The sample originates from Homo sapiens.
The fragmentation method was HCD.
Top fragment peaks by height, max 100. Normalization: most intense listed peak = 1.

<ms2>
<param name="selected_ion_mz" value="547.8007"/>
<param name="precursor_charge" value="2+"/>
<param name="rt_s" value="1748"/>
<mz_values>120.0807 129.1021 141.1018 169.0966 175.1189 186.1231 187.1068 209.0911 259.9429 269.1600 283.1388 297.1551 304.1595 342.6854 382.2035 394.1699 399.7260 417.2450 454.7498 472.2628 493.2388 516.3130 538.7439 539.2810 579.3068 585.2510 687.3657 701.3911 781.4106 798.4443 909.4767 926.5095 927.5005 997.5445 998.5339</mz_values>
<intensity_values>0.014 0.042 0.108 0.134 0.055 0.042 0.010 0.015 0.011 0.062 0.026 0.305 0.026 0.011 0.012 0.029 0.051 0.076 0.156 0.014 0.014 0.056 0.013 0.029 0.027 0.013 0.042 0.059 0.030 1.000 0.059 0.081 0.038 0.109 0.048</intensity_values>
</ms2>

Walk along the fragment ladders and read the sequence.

The precursor appears at m/z 547.8007 with charge 2+; its neutral mass is 1093.587 Da.

y ladder (C-terminus first), start = water + proton (19.018):
y1 175.1189: +156.1011 = R
y2 304.1595: +129.0406 = E
y3 417.2450: +113.0855 = L/I
y4 516.3130: +99.0680 = V
y6 701.3911: +185.0781 = possibly A + N, or G + Q
y7 798.4443: +97.0532 = P
y8 926.5095: +128.0652 = Q
y9 997.5445: +71.0350 = A
From the last y ion to the intact peptide (MH+): 97.05 = P

b series, read from the N-terminus, beginning at a proton (1.007):
b2 169.0966: +168.0893 = possibly A + P
b3 297.1551: +128.0585 = Q

Putting the steps together: PAQP(185.0781 Da)VLER. This is not a full sequence. I and L are not distinguished.

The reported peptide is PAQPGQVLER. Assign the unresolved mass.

GQ accounts for the 185.0781 gap (calc. 185.080).
Calculated mass 1093.588 Da; observed 1093.587 Da.

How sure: 0.99
Peak identities: 141.1018: a(2), 169.0966: b(2), 175.1189: y(1), 269.1600: a(3), 283.1388: int. QPG, 297.1551: b(3), 304.1595: y(2), 342.6854: y(6)-NH3(2+), 399.7260: y(7)(2+), 417.2450: y(3), 454.7498: y(8)-H2O(2+), 516.3130: y(4), 701.3911: y(6), 798.4443: y(7), 909.4767: y(8)-NH3, 926.5095: y(8), 997.5445: y(9)